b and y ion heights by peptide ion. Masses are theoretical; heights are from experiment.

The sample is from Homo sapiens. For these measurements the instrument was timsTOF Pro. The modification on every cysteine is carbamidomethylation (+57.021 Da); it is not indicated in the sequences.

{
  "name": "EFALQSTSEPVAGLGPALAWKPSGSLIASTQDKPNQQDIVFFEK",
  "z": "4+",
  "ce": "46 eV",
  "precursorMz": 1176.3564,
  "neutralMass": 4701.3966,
  "peak_list": [[277.118, 567, "b2+"], [348.155, 728, "b3+"], [461.239, 592, "b4+"], [570.292, 284, "y4+"], [589.298, 814, "b5+"], [676.330, 333, "b6+"], [777.378, 728, "b7+"], [782.445, 999, "y6+"], [864.410, 259, "b8+"], [993.452, 592, "b9+"], [997.995, 432, "y17++"], [1154.595, 259, "y20++"], [1169.608, 469, "b23++"], [1183.105, 271, "y21++"], [1275.148, 123, "y23++"], [1298.176, 666, "b26++"]]
}

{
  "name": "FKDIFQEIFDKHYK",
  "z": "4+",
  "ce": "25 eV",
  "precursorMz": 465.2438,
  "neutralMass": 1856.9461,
  "peak_list": [[276.171, 743, "b2+"], [310.176, 999, "y2+"], [391.198, 525, "b3+"], [419.216, 538, "y6++"], [447.235, 960, "y3+"], [475.758, 692, "y7++"], [504.282, 423, "b4+"], [540.280, 781, "y8++"], [575.330, 538, "y4+"], [651.350, 512, "b5+"], [690.357, 320, "y5+"], [779.409, 269, "b6+"], [837.425, 781, "y6+"], [908.451, 141, "b7+"], [950.509, 141, "y7+"]]
}

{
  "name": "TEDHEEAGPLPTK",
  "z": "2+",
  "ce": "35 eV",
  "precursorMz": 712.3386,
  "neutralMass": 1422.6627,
  "peak_list": [[248.160, 500, "y2+"], [345.213, 999, "y3+"], [346.124, 160, "b3+"], [458.297, 271, "y4+"], [483.183, 395, "b4+"], [555.350, 253, "y5+"], [612.226, 271, "b5+"], [612.372, 80, "y6+"], [683.409, 253, "y7+"], [741.269, 228, "b6+"], [812.306, 345, "b7+"], [812.451, 86, "y8+"], [869.327, 339, "b8+"], [941.494, 74, "y9+"], [966.380, 327, "b9+"], [1078.553, 191, "y10+"], [1079.464, 216, "b10+"], [1176.517, 271, "b11+"], [1277.564, 333, "b12+"]]
}

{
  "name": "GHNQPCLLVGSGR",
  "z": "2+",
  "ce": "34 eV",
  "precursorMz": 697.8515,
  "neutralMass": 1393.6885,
  "peak_list": [[232.140, 396, "y2+"], [309.131, 602, "b3+"], [319.172, 53, "y3+"], [376.194, 322, "y4+"], [437.189, 756, "b4+"], [475.262, 386, "y5+"], [534.242, 185, "b5+"], [588.346, 539, "y6+"], [701.430, 127, "y7+"], [807.357, 333, "b7+"], [861.461, 196, "y8+"], [920.441, 53, "b8+"], [958.514, 999, "y9+"], [1019.509, 53, "b9+"], [1076.531, 53, "b10+"], [1086.572, 328, "y10+"], [1200.615, 111, "y11+"]]
}

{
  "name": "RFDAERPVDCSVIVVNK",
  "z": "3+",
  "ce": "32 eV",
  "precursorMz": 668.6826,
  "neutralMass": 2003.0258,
  "peak_list": [[261.156, 495, "y2+"], [360.224, 730, "y3+"], [379.742, 365, "y7++"], [388.196, 374, "b6++"], [419.204, 478, "b3+"], [459.293, 365, "y4+"], [490.241, 87, "b4+"], [543.770, 400, "b9++"], [572.377, 339, "y5+"], [619.283, 330, "b5+"], [623.785, 478, "b10++"], [667.301, 321, "b11++"], [716.836, 999, "b12++"], [758.477, 209, "y7+"], [773.378, 851, "b13++"], [775.385, 339, "b6+"], [793.422, 452, "y14++"], [822.912, 695, "b14++"], [872.437, 261, "b7+"], [872.446, 773, "b15++"], [929.467, 756, "b16++"], [1246.563, 182, "b10+"]]
}

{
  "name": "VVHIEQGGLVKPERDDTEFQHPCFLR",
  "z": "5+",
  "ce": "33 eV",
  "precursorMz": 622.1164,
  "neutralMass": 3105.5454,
  "peak_list": [[288.203, 104, "y2+"], [298.155, 190, "y4++"], [336.203, 259, "b3+"], [346.681, 491, "y5++"], [382.208, 145, "b7++"], [410.719, 162, "b8++"], [415.211, 339, "y6++"], [435.271, 384, "y3+"], [449.287, 124, "b4+"], [552.774, 266, "y8++"], [578.330, 142, "b5+"], [595.302, 235, "y4+"], [617.295, 349, "y9++"], [667.819, 297, "y10++"], [692.355, 999, "y5+"], [706.388, 162, "b6+"], [725.333, 180, "y11++"], [820.431, 356, "b8+"], [829.414, 166, "y6+"], [829.455, 83, "b15++"], [925.418, 176, "y14++"], [933.515, 38, "b9+"], [957.472, 149, "y7+"], [973.944, 131, "y15++"], [1002.013, 156, "b18++"], [1037.992, 124, "y16++"], [1075.547, 97, "b19++"], [1104.541, 266, "y8+"], [1201.089, 35, "y20++"]]
}

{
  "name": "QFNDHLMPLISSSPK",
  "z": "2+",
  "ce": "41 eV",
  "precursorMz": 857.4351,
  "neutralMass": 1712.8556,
  "peak_list": [[276.134, 790, "b2+"], [331.198, 999, "y3+"], [418.230, 865, "y4+"], [505.204, 164, "b4+"], [505.262, 790, "y5+"], [618.346, 149, "y6+"], [642.263, 597, "b5+"], [755.347, 343, "b6+"], [828.483, 328, "y8+"], [886.388, 403, "b7+"], [959.523, 343, "y9+"], [1096.524, 716, "b9+"], [1209.609, 760, "b10+"], [1324.693, 671, "y12+"], [1470.705, 149, "b13+"]]
}

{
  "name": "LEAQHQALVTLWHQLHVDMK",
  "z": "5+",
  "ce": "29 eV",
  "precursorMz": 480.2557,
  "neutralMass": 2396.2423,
  "peak_list": [[243.134, 419, "b2+"], [278.153, 612, "y2+"], [371.699, 306, "y6++"], [389.696, 105, "b7++"], [393.180, 653, "y3+"], [492.249, 999, "y4+"], [504.258, 169, "y8++"], [579.289, 258, "b5+"], [597.298, 379, "y9++"], [629.308, 628, "y5+"], [653.840, 97, "y10++"], [704.364, 330, "y11++"], [742.392, 387, "y6+"], [778.384, 290, "b7+"], [870.450, 338, "y7+"], [891.468, 314, "b8+"], [1007.509, 322, "y8+"], [1091.584, 306, "b10+"]]
}

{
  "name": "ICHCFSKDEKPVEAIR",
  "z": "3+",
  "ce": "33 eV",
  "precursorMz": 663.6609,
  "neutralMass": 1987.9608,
  "peak_list": [[274.122, 112, "b2+"], [288.203, 63, "y2+"], [342.706, 506, "y6++"], [359.240, 94, "y3+"], [406.753, 152, "y7++"], [411.181, 197, "b3+"], [471.274, 211, "y8++"], [488.283, 103, "y4+"], [524.721, 233, "b8++"], [571.212, 152, "b4+"], [587.351, 45, "y5+"], [589.242, 327, "b9++"], [592.835, 269, "y10++"], [636.351, 175, "y11++"], [653.289, 636, "b10++"], [684.404, 999, "y6+"], [701.816, 220, "b11++"], [709.886, 148, "y12++"], [718.280, 233, "b5+"], [789.901, 350, "y13++"], [805.312, 179, "b6+"], [812.499, 54, "y7+"], [858.430, 188, "y14++"], [938.446, 197, "y15++"], [1048.434, 112, "b8+"], [1056.568, 184, "y9+"], [1177.476, 179, "b9+"]]
}

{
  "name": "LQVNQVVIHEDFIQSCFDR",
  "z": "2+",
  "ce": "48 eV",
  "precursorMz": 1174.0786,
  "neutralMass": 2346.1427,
  "peak_list": [[290.146, 970, "y2+"], [455.261, 771, "b4+"], [583.320, 342, "b5+"], [682.388, 999, "b6+"], [684.277, 314, "y5+"], [781.457, 742, "b7+"], [812.336, 599, "y6+"], [1453.616, 685, "y11+"]]
}

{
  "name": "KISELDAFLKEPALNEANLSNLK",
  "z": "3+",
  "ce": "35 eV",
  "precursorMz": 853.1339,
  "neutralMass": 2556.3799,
  "peak_list": [[242.186, 404, "b2+"], [260.197, 309, "y2+"], [374.240, 396, "y3+"], [458.261, 491, "b4+"], [461.272, 389, "y4+"], [558.306, 182, "y10++"], [571.345, 301, "b5+"], [573.332, 777, "b10++"], [574.356, 309, "y5+"], [637.853, 999, "b11++"], [642.351, 999, "y12++"], [686.372, 500, "b6+"], [686.380, 357, "b12++"], [688.399, 507, "y6+"], [706.873, 484, "y13++"], [721.898, 690, "b13++"], [757.409, 404, "b7+"], [759.436, 198, "y7+"], [770.920, 444, "y14++"], [778.440, 690, "b14++"], [827.462, 412, "y15++"], [835.462, 349, "b15++"], [888.479, 428, "y8+"], [899.983, 373, "b16++"], [900.996, 595, "y16++"], [904.477, 278, "b8+"], [936.515, 412, "y17++"], [992.523, 285, "b18++"], [994.028, 293, "y18++"], [1002.521, 373, "y9+"], [1017.562, 587, "b9+"], [1049.065, 404, "b19++"], [1050.570, 428, "y19++"], [1115.092, 79, "y20++"], [1115.605, 491, "y10+"], [1145.656, 341, "b10+"], [1158.608, 262, "y21++"], [1206.145, 626, "b22++"], [1215.150, 87, "y22++"], [1274.699, 79, "b11+"], [1283.695, 301, "y12+"]]
}

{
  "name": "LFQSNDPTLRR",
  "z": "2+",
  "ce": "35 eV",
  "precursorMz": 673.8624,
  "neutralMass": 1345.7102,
  "peak_list": [[261.160, 205, "b2+"], [331.220, 246, "y2+"], [389.218, 102, "b3+"], [444.304, 112, "y3+"], [476.250, 358, "b4+"], [545.352, 163, "y4+"], [590.293, 214, "b5+"], [642.405, 999, "y5+"], [705.320, 242, "b6+"], [871.474, 205, "y7+"], [903.421, 60, "b8+"], [958.506, 270, "y8+"], [1172.606, 93, "b10+"], [1233.633, 297, "y10+"]]
}

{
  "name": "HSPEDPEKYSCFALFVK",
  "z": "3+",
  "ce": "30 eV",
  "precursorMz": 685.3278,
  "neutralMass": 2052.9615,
  "peak_list": [[225.098, 482, "b2+"], [246.181, 268, "y2+"], [322.151, 65, "b3+"], [332.140, 494, "b6++"], [393.250, 256, "y3+"], [451.194, 137, "b4+"], [506.334, 161, "y4+"], [542.241, 178, "b9++"], [566.221, 999, "b5+"], [577.371, 65, "y5+"], [585.757, 155, "b10++"], [631.834, 404, "y10++"], [663.273, 220, "b6+"], [665.772, 65, "b11++"], [696.355, 238, "y11++"], [724.439, 375, "y6+"], [739.306, 184, "b12++"], [744.881, 339, "y12++"], [774.825, 268, "b13++"], [792.316, 59, "b7+"], [802.395, 339, "y13++"], [831.367, 190, "b14++"], [866.916, 161, "y14++"], [884.470, 262, "y7+"], [904.901, 244, "b15++"], [915.443, 262, "y15++"], [920.411, 125, "b8+"], [958.959, 357, "y16++"], [971.502, 59, "y8+"], [1083.474, 155, "b9+"], [1134.565, 280, "y9+"]]
}